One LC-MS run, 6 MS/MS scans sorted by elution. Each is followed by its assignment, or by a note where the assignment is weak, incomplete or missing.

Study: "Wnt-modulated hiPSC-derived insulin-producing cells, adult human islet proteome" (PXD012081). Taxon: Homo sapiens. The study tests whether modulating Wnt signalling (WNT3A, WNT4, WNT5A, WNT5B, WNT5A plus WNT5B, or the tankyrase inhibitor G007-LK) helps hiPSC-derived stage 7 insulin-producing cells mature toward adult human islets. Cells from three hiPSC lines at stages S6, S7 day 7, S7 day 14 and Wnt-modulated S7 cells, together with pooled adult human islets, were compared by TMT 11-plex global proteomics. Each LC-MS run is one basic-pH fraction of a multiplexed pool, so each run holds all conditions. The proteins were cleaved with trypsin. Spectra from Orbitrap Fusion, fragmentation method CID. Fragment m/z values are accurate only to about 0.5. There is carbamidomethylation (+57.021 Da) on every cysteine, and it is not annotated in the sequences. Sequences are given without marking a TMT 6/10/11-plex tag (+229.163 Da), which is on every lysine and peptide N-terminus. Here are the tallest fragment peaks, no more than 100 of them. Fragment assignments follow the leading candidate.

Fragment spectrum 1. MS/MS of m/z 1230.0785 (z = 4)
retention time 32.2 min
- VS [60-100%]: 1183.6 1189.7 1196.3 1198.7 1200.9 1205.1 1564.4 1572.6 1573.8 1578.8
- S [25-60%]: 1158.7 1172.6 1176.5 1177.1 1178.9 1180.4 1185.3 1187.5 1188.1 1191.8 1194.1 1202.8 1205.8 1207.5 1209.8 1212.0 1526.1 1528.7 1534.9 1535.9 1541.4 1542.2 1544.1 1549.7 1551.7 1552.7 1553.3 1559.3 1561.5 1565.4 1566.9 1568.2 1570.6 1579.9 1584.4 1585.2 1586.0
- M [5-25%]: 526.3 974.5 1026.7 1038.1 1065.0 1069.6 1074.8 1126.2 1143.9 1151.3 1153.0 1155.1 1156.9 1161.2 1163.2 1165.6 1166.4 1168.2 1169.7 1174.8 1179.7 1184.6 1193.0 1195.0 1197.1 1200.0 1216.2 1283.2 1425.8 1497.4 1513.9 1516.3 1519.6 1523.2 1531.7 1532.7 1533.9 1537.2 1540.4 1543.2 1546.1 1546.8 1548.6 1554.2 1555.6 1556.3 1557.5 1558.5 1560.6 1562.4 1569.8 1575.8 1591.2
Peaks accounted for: -
Ranking: unidentified

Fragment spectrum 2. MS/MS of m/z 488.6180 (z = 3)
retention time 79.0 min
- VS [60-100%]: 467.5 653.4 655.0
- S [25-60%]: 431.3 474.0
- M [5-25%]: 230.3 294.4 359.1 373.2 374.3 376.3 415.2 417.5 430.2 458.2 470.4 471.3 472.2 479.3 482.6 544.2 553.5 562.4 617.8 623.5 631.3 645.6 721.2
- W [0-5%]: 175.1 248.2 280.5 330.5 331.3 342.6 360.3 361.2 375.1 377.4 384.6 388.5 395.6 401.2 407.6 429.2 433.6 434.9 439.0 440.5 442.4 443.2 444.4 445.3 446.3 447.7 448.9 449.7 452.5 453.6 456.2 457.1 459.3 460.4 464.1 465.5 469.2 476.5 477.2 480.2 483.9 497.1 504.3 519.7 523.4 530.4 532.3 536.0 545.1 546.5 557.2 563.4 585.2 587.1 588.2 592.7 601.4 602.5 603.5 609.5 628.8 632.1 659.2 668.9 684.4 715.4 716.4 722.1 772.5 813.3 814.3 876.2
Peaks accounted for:
- b2, 474.0
- precursor-H2O+++, 482.6
- y1, 376.3
- y2, 562.4
- b4, 716.4
- y2 isotope, 563.4
Ranking:
- FPLEWWK (prob. 35%)
- M(ox)PIEIVCK (prob. 5%)
- anything else (prob. 60%)

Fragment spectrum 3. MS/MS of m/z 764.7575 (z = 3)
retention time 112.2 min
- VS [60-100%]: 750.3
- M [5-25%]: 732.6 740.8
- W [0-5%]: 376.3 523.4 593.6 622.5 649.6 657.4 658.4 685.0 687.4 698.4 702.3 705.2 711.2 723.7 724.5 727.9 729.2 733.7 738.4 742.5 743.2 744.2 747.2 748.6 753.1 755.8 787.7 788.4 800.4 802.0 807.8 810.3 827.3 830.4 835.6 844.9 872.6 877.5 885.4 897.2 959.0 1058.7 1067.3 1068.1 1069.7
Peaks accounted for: -
Ranking: unknown

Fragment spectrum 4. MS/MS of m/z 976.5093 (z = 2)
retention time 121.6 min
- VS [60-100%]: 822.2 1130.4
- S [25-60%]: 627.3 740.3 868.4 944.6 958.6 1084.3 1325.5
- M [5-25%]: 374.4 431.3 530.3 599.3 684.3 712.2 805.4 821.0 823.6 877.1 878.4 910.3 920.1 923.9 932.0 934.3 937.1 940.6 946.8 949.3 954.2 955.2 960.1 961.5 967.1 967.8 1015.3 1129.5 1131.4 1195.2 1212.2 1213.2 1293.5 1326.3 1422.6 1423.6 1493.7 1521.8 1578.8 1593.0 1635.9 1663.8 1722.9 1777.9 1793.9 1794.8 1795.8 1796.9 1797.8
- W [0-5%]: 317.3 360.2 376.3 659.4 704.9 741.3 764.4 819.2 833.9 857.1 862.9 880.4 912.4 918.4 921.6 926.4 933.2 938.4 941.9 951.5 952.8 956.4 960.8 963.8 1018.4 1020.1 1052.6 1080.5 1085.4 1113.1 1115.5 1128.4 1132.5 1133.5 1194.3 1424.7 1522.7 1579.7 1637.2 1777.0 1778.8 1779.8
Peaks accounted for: -
Ranking: unknown

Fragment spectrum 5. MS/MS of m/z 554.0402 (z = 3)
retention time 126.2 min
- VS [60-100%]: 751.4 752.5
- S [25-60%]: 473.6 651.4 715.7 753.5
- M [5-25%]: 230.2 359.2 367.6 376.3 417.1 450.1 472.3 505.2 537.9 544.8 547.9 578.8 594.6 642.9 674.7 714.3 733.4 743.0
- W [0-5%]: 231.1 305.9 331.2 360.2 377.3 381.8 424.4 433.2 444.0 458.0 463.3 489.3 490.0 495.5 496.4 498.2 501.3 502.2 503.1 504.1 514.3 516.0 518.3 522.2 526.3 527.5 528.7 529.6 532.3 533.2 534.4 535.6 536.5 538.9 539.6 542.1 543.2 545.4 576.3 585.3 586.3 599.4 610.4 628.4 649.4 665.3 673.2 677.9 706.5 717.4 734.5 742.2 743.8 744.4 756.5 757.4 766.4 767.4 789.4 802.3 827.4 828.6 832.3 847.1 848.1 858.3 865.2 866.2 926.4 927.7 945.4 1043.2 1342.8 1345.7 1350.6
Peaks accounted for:
- y7++, 651.4
- y2-H2O, 715.7
- y4++, 473.6
- b7++, 642.9
- y6++, 594.6
- y5++, 537.9
- y1, 376.3
- b4, 714.3
- b2, 472.3
- precursor-H2O+++, 547.9
- y2, 733.4
- b3, 585.3
- b5, 827.4
- a1, 331.2
- b6, 926.4
- y1 isotope, 377.3
- y2 isotope, 734.5
Ranking:
- ELLEIVKK with an M+1 precursor (prob. 90%)
Molecular formula: C69[13C]12H142N13[15N]3O19 | Intensity explained: 29% | Bond coverage: 7 of 7

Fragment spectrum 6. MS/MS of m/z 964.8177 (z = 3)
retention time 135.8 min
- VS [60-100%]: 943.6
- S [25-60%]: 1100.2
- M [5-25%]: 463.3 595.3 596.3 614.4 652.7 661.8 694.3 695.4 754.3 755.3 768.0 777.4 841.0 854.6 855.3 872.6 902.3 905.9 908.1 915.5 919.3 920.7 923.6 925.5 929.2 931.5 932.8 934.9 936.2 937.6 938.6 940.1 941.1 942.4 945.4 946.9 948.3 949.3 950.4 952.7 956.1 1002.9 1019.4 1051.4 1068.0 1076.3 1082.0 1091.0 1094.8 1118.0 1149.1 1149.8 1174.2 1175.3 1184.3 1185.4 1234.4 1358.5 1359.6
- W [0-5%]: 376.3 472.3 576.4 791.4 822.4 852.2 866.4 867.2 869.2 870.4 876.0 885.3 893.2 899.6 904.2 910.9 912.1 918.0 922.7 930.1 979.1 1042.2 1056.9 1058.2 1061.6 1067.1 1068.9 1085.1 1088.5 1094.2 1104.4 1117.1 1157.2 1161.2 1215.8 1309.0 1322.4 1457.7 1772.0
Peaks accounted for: -
Ranking: no reliable match